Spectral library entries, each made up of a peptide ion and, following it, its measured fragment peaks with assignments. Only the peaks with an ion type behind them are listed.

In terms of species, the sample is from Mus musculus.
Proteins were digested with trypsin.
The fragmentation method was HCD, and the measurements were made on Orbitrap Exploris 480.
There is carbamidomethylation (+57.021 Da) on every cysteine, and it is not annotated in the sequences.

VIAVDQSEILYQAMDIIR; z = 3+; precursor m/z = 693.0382
136.076;100.00 [imm Y]
143.118;10.86 [internal-AV-28]
171.113;13.07 [internal-AV]
175.119;37.08 [y1]
185.165;42.70 [a2]
213.160;21.44 [b2]
284.198;13.59 [b3]
288.204;9.81 [y2]
292.129;13.54 [internal-YQ]
401.287;19.78 [y3]
516.313;24.32 [y4]
647.356;27.95 [y5]
718.392;53.91 [y6]
842.416;18.57 [b8]
846.452;42.14 [y7]
955.503;12.38 [b9]
1009.512;47.95 [y8]
1122.599;17.60 [y9]
How sure: 0.99

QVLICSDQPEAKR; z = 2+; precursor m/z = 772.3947
133.043;5.67 [imm C(cam)]
175.119;22.28 [y1]
200.139;63.38 [a2]
210.123;18.46 [b2-18]
211.107;5.23 [b2-17]
228.134;51.12 [b2]
303.213;4.42 [y2]
323.207;21.45 [b3-18]
324.190;13.59 [b3-17]
341.218;40.21 [b3]
363.096;4.94 [internal-CSD]
374.250;11.63 [y3]
436.291;5.18 [b4-18]
437.276;7.11 [b4-17]
454.303;4.71 [b4]
491.155;3.90 [internal-CSDQ]
545.750;12.84 [y9^2]
583.320;3.94 [y5-17]
600.345;37.18 [y5]
658.834;6.01 [y11^2]
710.392;4.49 [y6-18]
711.379;11.18 [y6-17]
728.403;47.27 [y6]
763.393;21.52 [precursor-18^2]
763.891;27.25 [precursor-17^2]
843.431;13.57 [y7]
930.462;39.62 [y8]
1072.486;3.88 [y9-18]
1073.471;8.87 [y9-17]
1090.493;100.00 [y9]
1203.577;48.24 [y10]
1316.661;43.90 [y11]
How sure: 0.99